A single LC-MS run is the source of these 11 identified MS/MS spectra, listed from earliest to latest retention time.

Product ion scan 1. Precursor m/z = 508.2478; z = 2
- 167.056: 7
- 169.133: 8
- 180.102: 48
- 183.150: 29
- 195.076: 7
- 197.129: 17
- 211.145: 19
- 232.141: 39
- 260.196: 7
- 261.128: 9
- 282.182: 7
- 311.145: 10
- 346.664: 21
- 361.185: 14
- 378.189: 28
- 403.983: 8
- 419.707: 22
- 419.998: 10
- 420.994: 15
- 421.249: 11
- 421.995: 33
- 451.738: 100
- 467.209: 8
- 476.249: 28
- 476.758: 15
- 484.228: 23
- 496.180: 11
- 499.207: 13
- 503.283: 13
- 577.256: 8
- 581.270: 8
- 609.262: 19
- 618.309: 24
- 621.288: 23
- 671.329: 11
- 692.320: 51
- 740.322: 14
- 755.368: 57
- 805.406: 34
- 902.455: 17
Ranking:
- IM[+15.9949]HDENIK | firm
Monoisotopic mass: 1014.4804 Da
Error: +0.6 ppm
Annotated peaks:
- 167.056: 7 unknown
- 169.133: 8 unknown
- 180.102: 48 unknown
- 183.150: 29 unknown
- 195.076: 7 unknown
- 197.129: 17 b2-CH4SO
- 211.145: 19 unknown
- 232.141: 39 unknown
- 260.196: 7 y2
- 261.128: 9 b2
- 282.182: 7 unknown
- 311.145: 10 unknown
- 346.664: 21 unknown
- 361.185: 14 unknown
- 378.189: 28 y6 2+
- 403.983: 8 unknown
- 419.707: 22 unknown
- 419.998: 10 unknown
- 420.994: 15 unknown
- 421.249: 11 unknown
- 421.995: 33 unknown
- 451.738: 100 unknown
- 467.209: 8 unknown
- 476.249: 28 precursor-CH4SO 2+
- 476.758: 15 unknown
- 484.228: 23 unknown
- 496.180: 11 unknown
- 499.207: 13 unknown
- 503.283: 13 y4
- 577.256: 8 unknown
- 581.270: 8 unknown
- 609.262: 19 unknown
- 618.309: 24 y5
- 621.288: 23 unknown
- 671.329: 11 unknown
- 692.320: 51 unknown
- 740.322: 14 unknown
- 755.368: 57 y6
- 805.406: 34 unknown
- 902.455: 17 unknown
Another precursor seems to contribute: IPIAHHDGR, charge 2, m/z 508.28; its peaks: 211.15 b2 | 232.14 y2 | 484.23 y4 | 621.29 y5 | 692.32 y6 | 805.41 y7 | 902.46 y8

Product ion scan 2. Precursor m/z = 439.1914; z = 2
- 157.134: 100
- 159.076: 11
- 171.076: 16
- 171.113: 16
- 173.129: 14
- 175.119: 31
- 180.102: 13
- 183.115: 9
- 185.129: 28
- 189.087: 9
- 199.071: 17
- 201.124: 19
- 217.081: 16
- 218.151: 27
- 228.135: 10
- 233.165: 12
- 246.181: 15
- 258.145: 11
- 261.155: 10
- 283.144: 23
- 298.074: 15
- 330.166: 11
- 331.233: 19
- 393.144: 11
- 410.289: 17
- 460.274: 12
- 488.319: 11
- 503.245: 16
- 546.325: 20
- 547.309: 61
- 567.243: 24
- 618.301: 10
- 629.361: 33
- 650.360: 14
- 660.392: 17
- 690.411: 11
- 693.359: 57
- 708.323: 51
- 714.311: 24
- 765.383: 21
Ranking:
- YFDM[+15.9949]ASK | good
Monoisotopic mass: 876.3688 Da
Error: -0.6 ppm
Annotated peaks:
- 157.134: 100 unknown
- 159.076: 11 unknown
- 171.076: 16 unknown
- 171.113: 16 unknown
- 173.129: 14 unknown
- 175.119: 31 unknown
- 180.102: 13 unknown
- 183.115: 9 unknown
- 185.129: 28 unknown
- 189.087: 9 unknown
- 199.071: 17 unknown
- 201.124: 19 unknown
- 217.081: 16 unknown
- 218.151: 27 unknown
- 228.135: 10 unknown
- 233.165: 12 unknown
- 246.181: 15 unknown
- 258.145: 11 unknown
- 261.155: 10 unknown
- 283.144: 23 a2
- 298.074: 15 unknown
- 330.166: 11 unknown
- 331.233: 19 unknown
- 393.144: 11 unknown
- 410.289: 17 unknown
- 460.274: 12 unknown
- 488.319: 11 unknown
- 503.245: 16 y5-CH4SO
- 546.325: 20 unknown
- 547.309: 61 unknown
- 567.243: 24 y5
- 618.301: 10 unknown
- 629.361: 33 unknown
- 650.360: 14 unknown
- 660.392: 17 unknown
- 690.411: 11 unknown
- 693.359: 57 unknown
- 708.323: 51 unknown
- 714.311: 24 y6
- 765.383: 21 unknown
Another precursor seems to contribute: ESLSEIAK, charge 2, m/z 438.74; its peaks: 217.08 b2 | 218.15 y2 | 330.17 b3 | 331.23 y3 | 460.27 y4 | 547.31 y5 | 660.39 y6

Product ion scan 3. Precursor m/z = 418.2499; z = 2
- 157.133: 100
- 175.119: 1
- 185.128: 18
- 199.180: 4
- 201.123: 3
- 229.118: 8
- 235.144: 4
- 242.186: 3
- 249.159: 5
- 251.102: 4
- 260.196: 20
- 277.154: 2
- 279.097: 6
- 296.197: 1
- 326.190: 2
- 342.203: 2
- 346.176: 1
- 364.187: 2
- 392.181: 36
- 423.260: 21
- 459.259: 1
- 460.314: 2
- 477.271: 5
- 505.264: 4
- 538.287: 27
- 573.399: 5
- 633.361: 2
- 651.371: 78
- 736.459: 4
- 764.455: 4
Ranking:
- AIIDYLK | firm
Monoisotopic mass: 834.4851 Da
Error: +0.2 ppm
Annotated peaks:
- 157.133: 100 a2
- 175.119: 1 unknown
- 185.128: 18 b2
- 199.180: 4 unknown
- 201.123: 3 int. ID-CO
- 229.118: 8 int. ID
- 235.144: 4 unknown
- 242.186: 3 y2-H2O
- 249.159: 5 int. YL-CO
- 251.102: 4 int. DY-CO
- 260.196: 20 y2
- 277.154: 2 int. YL
- 279.097: 6 int. DY
- 296.197: 1 unknown
- 326.190: 2 y5 2+
- 342.203: 2 int. IID
- 346.176: 1 unknown
- 364.187: 2 unknown
- 392.181: 36 int. IDY
- 423.260: 21 y3
- 459.259: 1 unknown
- 460.314: 2 unknown
- 477.271: 5 unknown
- 505.264: 4 int. IIDY
- 538.287: 27 y4
- 573.399: 5 unknown
- 633.361: 2 y5-H2O
- 651.371: 78 y5
- 736.459: 4 unknown
- 764.455: 4 y6

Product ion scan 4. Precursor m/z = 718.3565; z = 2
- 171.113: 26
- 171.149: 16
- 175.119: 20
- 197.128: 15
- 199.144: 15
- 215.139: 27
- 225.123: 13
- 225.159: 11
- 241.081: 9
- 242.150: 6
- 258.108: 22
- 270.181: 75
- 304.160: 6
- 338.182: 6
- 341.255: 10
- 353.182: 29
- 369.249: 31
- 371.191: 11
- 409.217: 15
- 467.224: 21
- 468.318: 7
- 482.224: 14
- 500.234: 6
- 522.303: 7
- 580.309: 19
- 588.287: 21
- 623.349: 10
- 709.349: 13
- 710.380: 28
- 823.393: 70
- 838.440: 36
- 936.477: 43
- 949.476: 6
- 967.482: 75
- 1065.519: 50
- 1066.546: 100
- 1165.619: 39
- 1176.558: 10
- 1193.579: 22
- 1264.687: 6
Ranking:
- ELQEINELYER | firm
Monoisotopic mass: 1434.6991 Da
Error: -0.4 ppm
Annotated peaks:
- 171.113: 26 unknown
- 171.149: 16 unknown
- 175.119: 20 y1
- 197.128: 15 unknown
- 199.144: 15 unknown
- 215.139: 27 a2
- 225.123: 13 b2-H2O
- 225.159: 11 unknown
- 241.081: 9 unknown
- 242.150: 6 int. LQ
- 258.108: 22 int. QE
- 270.181: 75 unknown
- 304.160: 6 y2
- 338.182: 6 unknown
- 341.255: 10 unknown
- 353.182: 29 b3-H2O
- 369.249: 31 unknown
- 371.191: 11 b3
- 409.217: 15 unknown
- 467.224: 21 y3
- 468.318: 7 unknown
- 482.224: 14 b4-H2O
- 500.234: 6 b4
- 522.303: 7 unknown
- 580.309: 19 y4
- 588.287: 21 y9-H2O 2+
- 623.349: 10 unknown
- 709.349: 13 y5
- 710.380: 28 unknown
- 823.393: 70 y6
- 838.440: 36 unknown
- 936.477: 43 y7
- 949.476: 6 unknown
- 967.482: 75 unknown
- 1065.519: 50 y8
- 1066.546: 100 unknown
- 1165.619: 39 unknown
- 1176.558: 10 y9-NH3
- 1193.579: 22 y9
- 1264.687: 6 unknown
Another precursor seems to contribute: GIVVVEQSTIAYR, charge 2, m/z 717.90; its peaks: 171.11 b2 | 270.18 b3 | 338.18 y2 | 369.25 b4 | 409.22 y3 | 468.32 b5 | 522.30 y4 | 623.35 y5 | 710.38 y6 | 838.44 y7 | 967.48 y8 | 1066.55 y9 | 1165.62 y10 | 1264.69 y11

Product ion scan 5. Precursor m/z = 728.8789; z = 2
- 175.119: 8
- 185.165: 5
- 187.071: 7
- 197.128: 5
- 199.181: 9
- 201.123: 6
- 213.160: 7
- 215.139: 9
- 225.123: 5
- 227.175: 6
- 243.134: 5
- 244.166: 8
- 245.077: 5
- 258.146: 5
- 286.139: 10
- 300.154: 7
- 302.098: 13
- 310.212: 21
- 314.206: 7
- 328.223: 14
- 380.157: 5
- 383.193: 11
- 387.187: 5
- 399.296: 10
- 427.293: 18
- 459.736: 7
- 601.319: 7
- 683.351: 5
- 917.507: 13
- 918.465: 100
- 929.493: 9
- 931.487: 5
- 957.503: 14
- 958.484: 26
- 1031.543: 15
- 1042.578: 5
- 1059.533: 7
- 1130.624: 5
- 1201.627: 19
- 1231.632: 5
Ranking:
- DEGLITVEIENPK | good
Monoisotopic mass: 1455.7457 Da
Error: -1.7 ppm
Annotated peaks:
- 175.119: 8 unknown
- 185.165: 5 unknown
- 187.071: 7 unknown
- 197.128: 5 unknown
- 199.181: 9 unknown
- 201.123: 6 unknown
- 213.160: 7 unknown
- 215.139: 9 unknown
- 225.123: 5 unknown
- 227.175: 6 unknown
- 243.134: 5 unknown
- 244.166: 8 y2
- 245.077: 5 b2
- 258.146: 5 unknown
- 286.139: 10 unknown
- 300.154: 7 unknown
- 302.098: 13 b3
- 310.212: 21 unknown
- 314.206: 7 unknown
- 328.223: 14 unknown
- 380.157: 5 unknown
- 383.193: 11 unknown
- 387.187: 5 unknown
- 399.296: 10 unknown
- 427.293: 18 unknown
- 459.736: 7 unknown
- 601.319: 7 unknown
- 683.351: 5 unknown
- 917.507: 13 unknown
- 918.465: 100 unknown
- 929.493: 9 y8
- 931.487: 5 unknown
- 957.503: 14 unknown
- 958.484: 26 unknown
- 1031.543: 15 unknown
- 1042.578: 5 y9
- 1059.533: 7 unknown
- 1130.624: 5 unknown
- 1201.627: 19 unknown
- 1231.632: 5 unknown
Another precursor seems to contribute: ITLVIPQVSSSTGR, charge 2, m/z 729.42; its peaks: 175.12 y1 | 215.14 b2 | 328.22 b3 | 427.29 b4 | 918.47 y9 | 1031.54 y10 | 1130.62 y11

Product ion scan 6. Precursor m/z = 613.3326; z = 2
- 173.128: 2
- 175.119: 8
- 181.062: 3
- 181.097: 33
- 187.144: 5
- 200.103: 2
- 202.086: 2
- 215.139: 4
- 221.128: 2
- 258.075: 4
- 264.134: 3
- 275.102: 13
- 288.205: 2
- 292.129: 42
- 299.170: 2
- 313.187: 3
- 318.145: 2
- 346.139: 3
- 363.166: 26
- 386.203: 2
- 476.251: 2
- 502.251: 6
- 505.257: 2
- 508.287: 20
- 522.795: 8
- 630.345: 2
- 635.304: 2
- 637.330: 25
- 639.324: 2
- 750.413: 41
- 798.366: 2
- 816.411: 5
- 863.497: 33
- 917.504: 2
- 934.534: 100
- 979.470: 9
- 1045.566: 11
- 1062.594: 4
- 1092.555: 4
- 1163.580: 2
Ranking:
- YQALLEGYLR | firm
Monoisotopic mass: 1224.6503 Da
Error: +0.3 ppm
Annotated peaks:
- 173.128: 2 unknown
- 175.119: 8 y1
- 181.062: 3 unknown
- 181.097: 33 unknown
- 187.144: 5 unknown
- 200.103: 2 int. QA
- 202.086: 2 unknown
- 215.139: 4 unknown
- 221.128: 2 unknown
- 258.075: 4 unknown
- 264.134: 3 a2
- 275.102: 13 b2-NH3
- 288.205: 2 y2
- 292.129: 42 b2
- 299.170: 2 unknown
- 313.187: 3 int. QAL
- 318.145: 2 unknown
- 346.139: 3 b3-NH3
- 363.166: 26 b3
- 386.203: 2 unknown
- 476.251: 2 b4
- 502.251: 6 unknown
- 505.257: 2 unknown
- 508.287: 20 y4
- 522.795: 8 y9-H2O 2+
- 630.345: 2 unknown
- 635.304: 2 unknown
- 637.330: 25 y5
- 639.324: 2 unknown
- 750.413: 41 y6
- 798.366: 2 unknown
- 816.411: 5 unknown
- 863.497: 33 y7
- 917.504: 2 y8-NH3
- 934.534: 100 y8
- 979.470: 9 unknown
- 1045.566: 11 y9-NH3
- 1062.594: 4 y9
- 1092.555: 4 unknown
- 1163.580: 2 unknown
Another precursor seems to contribute: ITFSINALYGEKPEEK, charge 3, m/z 613.66; its peaks: 215.14 b2 | 502.25 y4 | 630.35 y5 | 816.41 y7 | 979.47 y8 | 1092.56 y9

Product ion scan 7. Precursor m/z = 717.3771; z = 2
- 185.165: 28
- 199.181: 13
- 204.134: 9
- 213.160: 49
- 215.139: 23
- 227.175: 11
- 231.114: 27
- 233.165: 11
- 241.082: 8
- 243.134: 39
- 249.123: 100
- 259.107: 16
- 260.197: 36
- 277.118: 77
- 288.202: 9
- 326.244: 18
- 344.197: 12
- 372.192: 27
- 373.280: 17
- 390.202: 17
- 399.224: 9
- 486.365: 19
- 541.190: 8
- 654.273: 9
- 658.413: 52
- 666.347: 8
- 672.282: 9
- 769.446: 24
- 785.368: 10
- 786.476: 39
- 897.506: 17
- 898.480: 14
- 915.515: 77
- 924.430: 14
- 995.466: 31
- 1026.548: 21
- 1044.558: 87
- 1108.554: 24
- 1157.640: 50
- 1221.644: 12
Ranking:
- EFLEEQGDLILK | firm
Monoisotopic mass: 1432.7450 Da
Error: -3.7 ppm
Annotated peaks:
- 185.165: 28 unknown
- 199.181: 13 int. LI-CO
- 204.134: 9 unknown
- 213.160: 49 unknown
- 215.139: 23 int. LE-CO
- 227.175: 11 int. LI
- 231.114: 27 unknown
- 233.165: 11 unknown
- 241.082: 8 unknown
- 243.134: 39 int. LE
- 249.123: 100 a2
- 259.107: 16 b2-H2O
- 260.197: 36 y2
- 277.118: 77 b2
- 288.202: 9 unknown
- 326.244: 18 unknown
- 344.197: 12 unknown
- 372.192: 27 b3-H2O
- 373.280: 17 y3
- 390.202: 17 b3
- 399.224: 9 int. GDLI
- 486.365: 19 y4
- 541.190: 8 unknown
- 654.273: 9 unknown
- 658.413: 52 y6
- 666.347: 8 unknown
- 672.282: 9 unknown
- 769.446: 24 y7-NH3
- 785.368: 10 unknown
- 786.476: 39 y7
- 897.506: 17 y8-H2O
- 898.480: 14 y8-NH3
- 915.515: 77 y8
- 924.430: 14 unknown
- 995.466: 31 unknown
- 1026.548: 21 y9-H2O
- 1044.558: 87 y9
- 1108.554: 24 unknown
- 1157.640: 50 y10
- 1221.644: 12 unknown
Another precursor seems to contribute: VLILAEEAYEVGK, charge 2, m/z 717.40; its peaks: 204.13 y2 | 213.16 b2 | 326.24 b3 | 666.35 y6 | 924.43 y8 | 995.47 y9 | 1108.55 y10 | 1221.64 y11

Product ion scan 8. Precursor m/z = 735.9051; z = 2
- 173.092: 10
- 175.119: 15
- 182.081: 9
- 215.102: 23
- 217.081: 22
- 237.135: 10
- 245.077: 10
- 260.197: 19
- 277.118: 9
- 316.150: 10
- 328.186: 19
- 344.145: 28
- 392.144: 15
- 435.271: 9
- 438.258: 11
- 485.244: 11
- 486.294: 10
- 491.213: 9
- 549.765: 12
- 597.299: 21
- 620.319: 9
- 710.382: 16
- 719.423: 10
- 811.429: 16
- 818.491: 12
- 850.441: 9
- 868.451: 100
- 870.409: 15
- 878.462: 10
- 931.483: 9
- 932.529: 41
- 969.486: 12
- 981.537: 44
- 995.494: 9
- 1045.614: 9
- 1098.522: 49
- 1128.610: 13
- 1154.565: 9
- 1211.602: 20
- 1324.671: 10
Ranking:
- GMRPEDIAVEILK | good
Monoisotopic mass: 1469.7912 Da
Error: +3.0 ppm
Annotated peaks:
- 173.092: 10 unknown
- 175.119: 15 unknown
- 182.081: 9 unknown
- 215.102: 23 unknown
- 217.081: 22 unknown
- 237.135: 10 unknown
- 245.077: 10 unknown
- 260.197: 19 y2
- 277.118: 9 unknown
- 316.150: 10 unknown
- 328.186: 19 unknown
- 344.145: 28 unknown
- 392.144: 15 unknown
- 435.271: 9 unknown
- 438.258: 11 unknown
- 485.244: 11 b9 2+
- 486.294: 10 unknown
- 491.213: 9 unknown
- 549.765: 12 b10 2+
- 597.299: 21 b11-H2O 2+
- 620.319: 9 unknown
- 710.382: 16 unknown
- 719.423: 10 unknown
- 811.429: 16 unknown
- 818.491: 12 unknown
- 850.441: 9 unknown
- 868.451: 100 unknown
- 870.409: 15 b8
- 878.462: 10 unknown
- 931.483: 9 unknown
- 932.529: 41 unknown
- 969.486: 12 b9
- 981.537: 44 unknown
- 995.494: 9 unknown
- 1045.614: 9 unknown
- 1098.522: 49 b10
- 1128.610: 13 unknown
- 1154.565: 9 unknown
- 1211.602: 20 b11
- 1324.671: 10 b12
Another precursor seems to contribute: VDEFLGTLSTAYR, charge 2, m/z 736.38; its peaks: 175.12 y1 | 215.10 b2 | 344.15 b3 | 491.21 b4 | 710.38 y6 | 811.43 y7 | 868.45 y8 | 981.54 y9

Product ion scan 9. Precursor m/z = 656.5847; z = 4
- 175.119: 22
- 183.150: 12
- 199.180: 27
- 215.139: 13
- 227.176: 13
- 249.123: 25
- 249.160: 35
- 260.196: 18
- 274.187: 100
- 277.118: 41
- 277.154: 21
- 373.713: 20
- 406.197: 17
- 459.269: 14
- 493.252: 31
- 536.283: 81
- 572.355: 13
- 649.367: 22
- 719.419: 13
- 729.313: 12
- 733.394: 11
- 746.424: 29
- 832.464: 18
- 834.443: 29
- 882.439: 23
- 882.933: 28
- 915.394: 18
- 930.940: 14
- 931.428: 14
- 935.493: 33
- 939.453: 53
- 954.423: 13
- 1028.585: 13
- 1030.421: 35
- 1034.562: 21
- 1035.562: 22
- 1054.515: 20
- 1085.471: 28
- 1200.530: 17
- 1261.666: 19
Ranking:
- LYELVGHLAAHVDTEDNPLFDVR | good
Monoisotopic mass: 2622.3078 Da
Error: +0.7 ppm
Annotated peaks:
- 175.119: 22 y1
- 183.150: 12 unknown
- 199.180: 27 unknown
- 215.139: 13 unknown
- 227.176: 13 unknown
- 249.123: 25 unknown
- 249.160: 35 a2
- 260.196: 18 unknown
- 274.187: 100 y2
- 277.118: 41 unknown
- 277.154: 21 b2
- 373.713: 20 y6 2+
- 406.197: 17 b3
- 459.269: 14 unknown
- 493.252: 31 unknown
- 536.283: 81 y4
- 572.355: 13 unknown
- 649.367: 22 y5
- 719.419: 13 unknown
- 729.313: 12 unknown
- 733.394: 11 unknown
- 746.424: 29 y6
- 832.464: 18 unknown
- 834.443: 29 unknown
- 882.439: 23 b16 2+
- 882.933: 28 b16 2+ isotope
- 915.394: 18 unknown
- 930.940: 14 b17-NH3 2+
- 931.428: 14 unknown
- 935.493: 33 unknown
- 939.453: 53 b17 2+
- 954.423: 13 unknown
- 1028.585: 13 unknown
- 1030.421: 35 unknown
- 1034.562: 21 unknown
- 1035.562: 22 unknown
- 1054.515: 20 unknown
- 1085.471: 28 unknown
- 1200.530: 17 unknown
- 1261.666: 19 unknown

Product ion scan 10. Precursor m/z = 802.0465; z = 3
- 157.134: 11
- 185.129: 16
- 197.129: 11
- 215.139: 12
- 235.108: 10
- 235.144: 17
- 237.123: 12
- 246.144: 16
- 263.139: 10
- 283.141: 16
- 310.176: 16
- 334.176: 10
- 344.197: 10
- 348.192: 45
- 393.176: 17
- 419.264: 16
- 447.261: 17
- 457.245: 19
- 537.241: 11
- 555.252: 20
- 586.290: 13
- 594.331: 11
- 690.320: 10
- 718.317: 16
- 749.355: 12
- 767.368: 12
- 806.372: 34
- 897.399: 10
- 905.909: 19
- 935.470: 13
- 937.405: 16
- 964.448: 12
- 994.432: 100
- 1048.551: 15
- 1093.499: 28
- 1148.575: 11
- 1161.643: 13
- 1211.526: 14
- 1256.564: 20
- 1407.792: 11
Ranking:
- LAYVFPGQGSQYVGMGYEFYK | firm
Monoisotopic mass: 2403.1246 Da
Error: -2.9 ppm
Annotated peaks:
- 157.134: 11 a2
- 185.129: 16 b2
- 197.129: 11 unknown
- 215.139: 12 unknown
- 235.108: 10 int. AY
- 235.144: 17 int. YV-CO
- 237.123: 12 unknown
- 246.144: 16 unknown
- 263.139: 10 int. YV
- 283.141: 16 int. PGQ
- 310.176: 16 y2
- 334.176: 10 int. AYV
- 344.197: 10 int. VFP
- 348.192: 45 b3
- 393.176: 17 unknown
- 419.264: 16 a4
- 447.261: 17 b4
- 457.245: 19 y3
- 537.241: 11 unknown
- 555.252: 20 int. PGQGSQ
- 586.290: 13 y4
- 594.331: 11 b5
- 690.320: 10 unknown
- 718.317: 16 unknown
- 749.355: 12 y5
- 767.368: 12 unknown
- 806.372: 34 y6
- 897.399: 10 y16-NH3 2+
- 905.909: 19 y16 2+
- 935.470: 13 unknown
- 937.405: 16 y7
- 964.448: 12 unknown
- 994.432: 100 y8
- 1048.551: 15 unknown
- 1093.499: 28 y9
- 1148.575: 11 b11
- 1161.643: 13 unknown
- 1211.526: 14 unknown
- 1256.564: 20 y10
- 1407.792: 11 unknown

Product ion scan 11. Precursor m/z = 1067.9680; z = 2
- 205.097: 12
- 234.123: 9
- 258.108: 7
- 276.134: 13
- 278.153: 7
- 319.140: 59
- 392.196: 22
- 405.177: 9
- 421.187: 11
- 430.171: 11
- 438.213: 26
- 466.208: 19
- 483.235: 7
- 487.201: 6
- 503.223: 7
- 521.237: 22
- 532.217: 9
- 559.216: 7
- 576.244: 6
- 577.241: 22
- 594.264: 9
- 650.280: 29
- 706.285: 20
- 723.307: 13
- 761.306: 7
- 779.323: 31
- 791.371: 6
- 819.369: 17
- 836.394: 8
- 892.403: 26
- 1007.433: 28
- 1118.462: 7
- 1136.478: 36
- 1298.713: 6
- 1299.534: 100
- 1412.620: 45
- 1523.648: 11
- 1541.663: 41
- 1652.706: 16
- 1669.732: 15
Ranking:
- FGNFQEIYEDIEEENMK | firm
Monoisotopic mass: 2133.9201 Da
Error: +0.6 ppm
Annotated peaks:
- 205.097: 12 b2
- 234.123: 9 unknown
- 258.108: 7 int. QE
- 276.134: 13 int. FQ
- 278.153: 7 y2
- 319.140: 59 b3
- 392.196: 22 y3
- 405.177: 9 int. FQE
- 421.187: 11 unknown
- 430.171: 11 unknown
- 438.213: 26 a4
- 466.208: 19 b4
- 483.235: 7 unknown
- 487.201: 6 int. EDIE
- 503.223: 7 y4-H2O
- 521.237: 22 y4
- 532.217: 9 unknown
- 559.216: 7 unknown
- 576.244: 6 unknown
- 577.241: 22 b5-NH3
- 594.264: 9 b5
- 650.280: 29 y5
- 706.285: 20 b6-NH3
- 723.307: 13 b6
- 761.306: 7 y6-H2O
- 779.323: 31 y6
- 791.371: 6 unknown
- 819.369: 17 b7-NH3
- 836.394: 8 b7
- 892.403: 26 y7
- 1007.433: 28 y8
- 1118.462: 7 y9-H2O
- 1136.478: 36 y9
- 1298.713: 6 unknown
- 1299.534: 100 y10
- 1412.620: 45 y11
- 1523.648: 11 y12-H2O
- 1541.663: 41 y12
- 1652.706: 16 y13-NH3
- 1669.732: 15 y13

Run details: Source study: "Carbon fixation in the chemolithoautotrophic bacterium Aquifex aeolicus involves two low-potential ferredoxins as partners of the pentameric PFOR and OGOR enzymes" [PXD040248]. Sample origin: Aquifex aeolicus. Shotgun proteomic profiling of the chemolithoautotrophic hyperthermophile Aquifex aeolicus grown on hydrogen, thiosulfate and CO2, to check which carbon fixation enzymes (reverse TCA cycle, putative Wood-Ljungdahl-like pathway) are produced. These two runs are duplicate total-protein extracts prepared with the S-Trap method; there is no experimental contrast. Digestion enzyme: trypsin. Setup: Q Exactive, HCD.